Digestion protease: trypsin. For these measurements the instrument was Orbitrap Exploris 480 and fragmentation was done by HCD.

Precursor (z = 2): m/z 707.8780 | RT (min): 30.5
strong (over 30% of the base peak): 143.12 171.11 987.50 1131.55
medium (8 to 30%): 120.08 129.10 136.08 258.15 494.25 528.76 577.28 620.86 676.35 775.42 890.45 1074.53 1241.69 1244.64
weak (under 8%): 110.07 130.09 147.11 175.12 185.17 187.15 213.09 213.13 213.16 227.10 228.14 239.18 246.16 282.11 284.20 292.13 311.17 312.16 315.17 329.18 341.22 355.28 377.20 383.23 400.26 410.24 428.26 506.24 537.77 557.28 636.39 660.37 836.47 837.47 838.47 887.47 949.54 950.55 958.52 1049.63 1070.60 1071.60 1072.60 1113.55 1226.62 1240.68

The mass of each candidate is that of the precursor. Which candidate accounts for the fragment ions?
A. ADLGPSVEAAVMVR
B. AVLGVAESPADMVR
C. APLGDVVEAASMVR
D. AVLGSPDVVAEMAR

AVLGSPDVVAEMAR, candidate D.

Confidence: 99%
Fragment assignments: 143.12 -> a2 | 171.11 -> b2 | 175.12 -> y1 | 185.17 -> internal VL-CO | 213.09 -> internal PD | 213.16 -> internal VL | 246.16 -> y2 | 258.15 -> internal LGS | 284.20 -> b3 | 312.16 -> internal PDV | 341.22 -> b4 | 377.20 -> y3 | 400.26 -> a5 | 410.24 -> b5-H2O | 428.26 -> b5 | 494.25 -> y9 2+ | 506.24 -> y4 | 528.76 -> y10-H2O 2+ | 537.77 -> y10 2+ | 557.28 -> y11-H2O 2+ | 577.28 -> y5 | 676.35 -> y6 | 775.42 -> y7 | 838.47 -> b9 | 890.45 -> y8 | 987.50 -> y9 | 1074.53 -> y10 | 1113.55 -> y11-H2O | 1131.55 -> y11 | 1226.62 -> y12-H2O | 1244.64 -> y12